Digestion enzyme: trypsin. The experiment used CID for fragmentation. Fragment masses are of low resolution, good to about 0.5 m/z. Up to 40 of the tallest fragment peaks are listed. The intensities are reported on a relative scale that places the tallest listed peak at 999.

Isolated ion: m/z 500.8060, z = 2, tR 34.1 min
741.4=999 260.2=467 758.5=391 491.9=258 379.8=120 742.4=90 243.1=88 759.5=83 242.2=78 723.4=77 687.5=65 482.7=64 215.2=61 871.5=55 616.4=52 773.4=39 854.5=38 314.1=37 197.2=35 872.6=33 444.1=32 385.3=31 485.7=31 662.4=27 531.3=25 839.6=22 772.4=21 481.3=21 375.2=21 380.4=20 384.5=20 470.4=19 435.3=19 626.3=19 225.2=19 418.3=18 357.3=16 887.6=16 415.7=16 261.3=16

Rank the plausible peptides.
LEAAIKDLK (confidence 0.99)

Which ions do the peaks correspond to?
215.2 (a2+), 242.2 (y2-H2O+), 243.1 (b2+), 260.2 (y2+), 314.1 (b3+), 375.2 (y3+), 379.8 (y7++), 385.3 (b4+), 481.3 (b5-NH3+), 491.9 (p-H2O++), 616.4 (y5+), 687.5 (y6+), 723.4 (b7-H2O+), 741.4 (b7+), 742.4 (b7+ 13C), 758.5 (y7+), 759.5 (y7+ 13C), 854.5 (b8+)

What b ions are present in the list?
b2, b3, b4, b7 and b8.